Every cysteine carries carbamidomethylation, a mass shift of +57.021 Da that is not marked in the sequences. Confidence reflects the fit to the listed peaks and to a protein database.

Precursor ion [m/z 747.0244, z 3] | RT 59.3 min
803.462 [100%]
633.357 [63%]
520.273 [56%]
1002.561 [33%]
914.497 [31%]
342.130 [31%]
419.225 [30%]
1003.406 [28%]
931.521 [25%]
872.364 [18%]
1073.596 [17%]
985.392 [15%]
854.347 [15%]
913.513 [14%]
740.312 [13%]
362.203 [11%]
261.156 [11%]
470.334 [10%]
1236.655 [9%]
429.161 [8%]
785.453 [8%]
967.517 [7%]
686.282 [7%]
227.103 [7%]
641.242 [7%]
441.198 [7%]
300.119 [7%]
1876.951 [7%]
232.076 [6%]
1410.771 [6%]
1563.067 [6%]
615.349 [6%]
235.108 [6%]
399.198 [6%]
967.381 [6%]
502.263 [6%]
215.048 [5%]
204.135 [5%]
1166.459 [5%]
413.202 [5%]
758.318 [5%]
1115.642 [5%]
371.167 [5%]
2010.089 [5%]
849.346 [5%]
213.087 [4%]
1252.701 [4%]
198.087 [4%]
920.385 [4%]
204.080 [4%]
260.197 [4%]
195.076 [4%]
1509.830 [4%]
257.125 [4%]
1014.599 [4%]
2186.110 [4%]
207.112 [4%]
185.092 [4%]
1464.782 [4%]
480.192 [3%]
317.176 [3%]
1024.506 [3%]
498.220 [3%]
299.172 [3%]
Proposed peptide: ETSPEDVGGMYAAQGILTGTGGK
ID confidence: 99%
Chemical formula: C94H151N25O36S
Theoretical neutral mass: 2238.0474 Da
Error: +1.8 ppm
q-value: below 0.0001
Source protein: Pyruvate, phosphate dikinase (ppdK, A0A0B7GVS2)
Protein positions: 447-469
Observed mass: 2238.051 Da
Annotation: 185.092 = SP internal; 204.135 = y2; 207.112 = YA-28 internal; 213.087 = b2-18; 227.103 = PE internal; 235.108 = YA internal; 257.125 = AQG internal; 261.156 = y3; 299.172 = QGI internal; 300.119 = b3-18; 342.130 = PED internal; 362.203 = y4; 419.225 = y5; 429.161 = SPED internal; 441.198 = PEDV internal; 498.220 = PEDVG internal; 502.263 = y6-18; 520.273 = y6; 615.349 = y7-18; 633.357 = y7; 641.242 = b6-18; 740.312 = b7-18; 758.318 = b7; 785.453 = y9-18; 803.462 = y9; 854.347 = b9-18; 872.364 = b9; 913.513 = y10-18; 914.497 = y10-17; 931.521 = y10; 985.392 = b10-18; 1002.561 = y11; 1003.406 = b10; 1073.596 = y12; 1166.459 = b11; 1236.655 = y13
Further peaks fit a co-eluting peptide: ACGSTGVVVSAHTSLGTWPILK/3 at m/z 747.73, with 232.076 = b2; 260.197 = y2; 470.334 = y4; 1014.599 = y9; 1115.642 = y10; 1252.701 = y11; 1410.771 = y13

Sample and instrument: Proteins were proteolysed with trypsin. Note that the instrument was Q Exactive.